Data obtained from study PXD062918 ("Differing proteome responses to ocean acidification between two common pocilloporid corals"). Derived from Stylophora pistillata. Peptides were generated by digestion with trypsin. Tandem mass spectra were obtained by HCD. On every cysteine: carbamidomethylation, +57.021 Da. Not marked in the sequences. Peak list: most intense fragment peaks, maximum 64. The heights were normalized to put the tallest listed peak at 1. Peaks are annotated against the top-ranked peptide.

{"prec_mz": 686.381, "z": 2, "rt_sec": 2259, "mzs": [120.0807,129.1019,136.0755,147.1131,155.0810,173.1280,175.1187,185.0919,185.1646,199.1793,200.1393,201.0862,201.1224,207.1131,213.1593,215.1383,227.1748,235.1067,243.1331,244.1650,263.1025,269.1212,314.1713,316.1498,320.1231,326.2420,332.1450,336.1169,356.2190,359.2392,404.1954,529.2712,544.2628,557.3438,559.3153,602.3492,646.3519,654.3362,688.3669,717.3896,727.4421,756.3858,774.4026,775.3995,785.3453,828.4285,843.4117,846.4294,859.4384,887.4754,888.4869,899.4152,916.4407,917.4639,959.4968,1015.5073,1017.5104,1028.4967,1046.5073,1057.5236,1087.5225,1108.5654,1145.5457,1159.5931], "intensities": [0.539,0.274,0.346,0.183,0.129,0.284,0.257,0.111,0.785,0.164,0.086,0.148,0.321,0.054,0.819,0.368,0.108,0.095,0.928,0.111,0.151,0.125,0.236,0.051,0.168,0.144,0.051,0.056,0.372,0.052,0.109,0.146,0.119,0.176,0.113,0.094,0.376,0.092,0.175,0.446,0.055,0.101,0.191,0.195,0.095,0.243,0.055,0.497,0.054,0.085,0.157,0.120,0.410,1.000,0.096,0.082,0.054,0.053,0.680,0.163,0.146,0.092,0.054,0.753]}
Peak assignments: 175.1187 is y1, 359.2392 is y3, 559.3153 is y5, 646.3519 is y6, 717.3896 is y7, 846.4294 is y8, 917.4639 is y9, 1046.5073 is y10, 1159.5931 is y11, 213.1593 is b2, 326.2420 is b3, 1028.4967 is y10-18, 185.1646 is a2, 199.1793 is IL-28 internal, 201.0862 is EA internal, 215.1383 is LE-28 internal, 227.1748 is IL internal, 243.1331 is LE internal, 314.1713 is LEA internal, 356.2190 is ILE internal
Best candidate: VILEAEASAEAIR
Confidence: 99%
Modifications: none
Elemental formula: C59H102N16O21
Backbone bonds with an ion: 9 of 12
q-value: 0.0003
Species: Stylophora pistillata
Observed mass: 1370.747 Da